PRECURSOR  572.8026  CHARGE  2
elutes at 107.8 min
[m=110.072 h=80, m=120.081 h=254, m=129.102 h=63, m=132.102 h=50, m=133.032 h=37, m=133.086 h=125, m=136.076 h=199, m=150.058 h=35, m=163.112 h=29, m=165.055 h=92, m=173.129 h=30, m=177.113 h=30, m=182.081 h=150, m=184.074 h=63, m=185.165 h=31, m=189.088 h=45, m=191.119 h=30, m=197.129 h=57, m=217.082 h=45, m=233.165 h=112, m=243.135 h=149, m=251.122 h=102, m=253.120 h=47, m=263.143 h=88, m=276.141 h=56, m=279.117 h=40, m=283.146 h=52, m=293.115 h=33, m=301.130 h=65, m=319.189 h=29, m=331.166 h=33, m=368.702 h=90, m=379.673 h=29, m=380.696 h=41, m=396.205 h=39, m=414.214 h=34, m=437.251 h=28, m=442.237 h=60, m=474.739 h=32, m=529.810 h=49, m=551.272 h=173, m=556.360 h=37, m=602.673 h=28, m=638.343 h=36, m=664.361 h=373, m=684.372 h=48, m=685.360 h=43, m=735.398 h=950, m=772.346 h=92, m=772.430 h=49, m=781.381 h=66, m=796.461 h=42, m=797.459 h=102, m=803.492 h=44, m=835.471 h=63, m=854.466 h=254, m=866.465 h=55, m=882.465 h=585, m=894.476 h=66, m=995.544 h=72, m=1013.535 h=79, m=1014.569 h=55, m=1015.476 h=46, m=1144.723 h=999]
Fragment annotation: 150.058 y1+ | 263.143 y2+ | 301.130 b2+ | 414.214 b3+ | 551.272 b4+ | 276.141 b4++ | 664.361 b5+ | 735.398 b6+ | 882.465 b7+ | 995.544 b8+ | 396.205 b3-H2O+ | 854.466 a7+ | 110.072 imm H | 120.081 imm F | 136.076 imm Y
Top hit: HYLHLAFLM
Confidence: 99%
Other possibilities: n/a
Molecular formula: C56H81N13O11S | Calculated mass: 1143.5899 Da | Precursor mass error: +0.6 ppm | Intensity explained: 46% | Residues whose order the peaks leave open: H1-Y2

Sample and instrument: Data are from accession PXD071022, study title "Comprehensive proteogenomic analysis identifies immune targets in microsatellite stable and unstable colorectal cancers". The sample was taken from Homo sapiens. Sample details: material: primary tumor tissue (colon); clinical group: colorectal adenocarcinoma; extract: HLA class I peptides (W6/32 immunoprecipitation). Digestion: none; peptides measured without protease treatment. Run on Orbitrap Ascend.